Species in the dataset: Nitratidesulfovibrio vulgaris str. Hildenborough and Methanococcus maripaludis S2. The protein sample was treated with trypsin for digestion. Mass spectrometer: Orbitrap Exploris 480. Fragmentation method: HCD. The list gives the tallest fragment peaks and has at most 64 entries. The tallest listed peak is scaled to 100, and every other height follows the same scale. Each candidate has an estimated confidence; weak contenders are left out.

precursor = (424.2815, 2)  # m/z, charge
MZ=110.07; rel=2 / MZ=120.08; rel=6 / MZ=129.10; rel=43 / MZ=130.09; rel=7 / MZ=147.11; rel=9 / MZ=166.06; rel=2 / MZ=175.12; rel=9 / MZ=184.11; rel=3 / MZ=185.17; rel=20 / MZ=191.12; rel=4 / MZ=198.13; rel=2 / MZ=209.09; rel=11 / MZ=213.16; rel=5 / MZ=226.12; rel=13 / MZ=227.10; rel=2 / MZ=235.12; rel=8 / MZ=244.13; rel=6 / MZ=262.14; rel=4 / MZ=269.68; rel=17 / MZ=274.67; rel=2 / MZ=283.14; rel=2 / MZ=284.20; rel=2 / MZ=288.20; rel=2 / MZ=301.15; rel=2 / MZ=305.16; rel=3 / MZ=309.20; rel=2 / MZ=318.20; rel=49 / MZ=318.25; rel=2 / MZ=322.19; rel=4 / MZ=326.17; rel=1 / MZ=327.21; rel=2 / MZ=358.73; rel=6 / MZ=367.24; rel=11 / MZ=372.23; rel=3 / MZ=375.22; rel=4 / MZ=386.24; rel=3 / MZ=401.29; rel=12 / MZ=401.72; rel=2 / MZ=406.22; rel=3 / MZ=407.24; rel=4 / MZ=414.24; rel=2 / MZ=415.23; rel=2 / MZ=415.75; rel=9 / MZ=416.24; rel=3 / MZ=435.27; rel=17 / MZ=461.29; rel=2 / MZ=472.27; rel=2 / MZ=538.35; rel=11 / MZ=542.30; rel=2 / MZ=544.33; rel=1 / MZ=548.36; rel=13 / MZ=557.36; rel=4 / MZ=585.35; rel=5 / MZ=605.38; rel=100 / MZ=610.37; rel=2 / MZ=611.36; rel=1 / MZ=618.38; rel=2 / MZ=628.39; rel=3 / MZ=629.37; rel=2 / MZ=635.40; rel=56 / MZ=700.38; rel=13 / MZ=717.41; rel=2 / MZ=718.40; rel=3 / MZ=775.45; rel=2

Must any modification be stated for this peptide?
Modifications to report: none.

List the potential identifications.
IVPHLLR (confidence 98%)

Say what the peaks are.
175.12 is y1; 288.20 is y2; 401.29 is y3; 538.35 is y4; 269.68 is y4(2+); 635.40 is y5; 318.20 is y5(2+); 213.16 is b2; 618.38 is y5-NH3; 185.17 is a2; 461.29 is internal PHLL; 110.07 is H immonium
Likely also present: DKGIIFR (2+, m/z 424.76): 244.13 is b2; 301.15 is b3; 322.19 is y2; 414.24 is b4; 435.27 is y3; 548.36 is y4; 605.38 is y5